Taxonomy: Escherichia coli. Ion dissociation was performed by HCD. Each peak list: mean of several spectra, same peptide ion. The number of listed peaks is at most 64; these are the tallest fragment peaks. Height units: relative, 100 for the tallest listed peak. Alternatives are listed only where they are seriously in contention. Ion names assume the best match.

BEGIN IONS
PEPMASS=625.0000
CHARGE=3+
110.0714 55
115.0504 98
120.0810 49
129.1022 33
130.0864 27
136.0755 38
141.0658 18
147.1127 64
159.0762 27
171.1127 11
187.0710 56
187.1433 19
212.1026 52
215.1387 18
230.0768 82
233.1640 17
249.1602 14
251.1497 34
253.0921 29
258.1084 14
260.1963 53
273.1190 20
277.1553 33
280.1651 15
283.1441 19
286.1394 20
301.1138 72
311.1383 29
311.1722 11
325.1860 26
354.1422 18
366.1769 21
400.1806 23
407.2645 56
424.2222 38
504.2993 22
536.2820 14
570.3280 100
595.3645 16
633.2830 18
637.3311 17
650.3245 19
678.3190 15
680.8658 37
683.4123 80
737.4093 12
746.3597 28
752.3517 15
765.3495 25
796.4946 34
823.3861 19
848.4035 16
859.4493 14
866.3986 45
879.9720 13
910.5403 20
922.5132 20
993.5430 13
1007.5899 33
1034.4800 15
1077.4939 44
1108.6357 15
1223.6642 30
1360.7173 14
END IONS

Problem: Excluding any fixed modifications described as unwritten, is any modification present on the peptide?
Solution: Yes. Modification(s): carbamylation on the N-terminus.

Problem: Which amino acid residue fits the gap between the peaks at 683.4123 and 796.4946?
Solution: Taking the difference yields 113.0823, in agreement with leucine or isoleucine (L/I), residue mass 113.0841.

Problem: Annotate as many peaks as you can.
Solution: Imm-H (110.0714), b1 (115.0504), Imm-F (120.0810), y1-H2O (129.1022), y1-NH3 (130.0864), Imm-Y (136.0755), y1 (147.1127), internal-DA-CO (159.0762), internal-AV (171.1127), internal-DA (187.0710), internal-PN (212.1026), b2 (230.0768), internal-LH (251.1497), internal-HD (253.0921), y2 (260.1963), a3 (273.1190), y4-NH3(2+) (277.1553), internal-YF-CO (283.1441), internal-DAV (286.1394), b3 (301.1138), internal-YF (311.1383), internal-PNI (325.1860), internal-HDT (354.1422), internal-LHD (366.1769), b4 (400.1806), y3 (407.2645), internal-LYF (424.2222), y8(2+) (504.2993), y4 (570.3280), b6 (650.3245), y11(2+) (680.8658), y5 (683.4123), y12(2+) (737.4093), b7 (765.3495), y6 (796.4946), b8 (866.3986), y15(2+) (879.9720), y7 (910.5403), y8 (1007.5899), b10 (1077.4939), y9 (1108.6357), y10 (1223.6642), y11 (1360.7173)

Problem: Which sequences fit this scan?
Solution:
#1 [Carbamyl]-ADAVLHDTPNILYFIK [near certain]

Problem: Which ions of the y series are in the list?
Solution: y1, y2, y3, y4, y5, y6, y7, y8, y9, y10, y11, y12 and y15.

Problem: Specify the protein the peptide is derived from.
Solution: Glutamine-binding periplasmic protein (glnH, P0AEQ3), residues 173 to 188.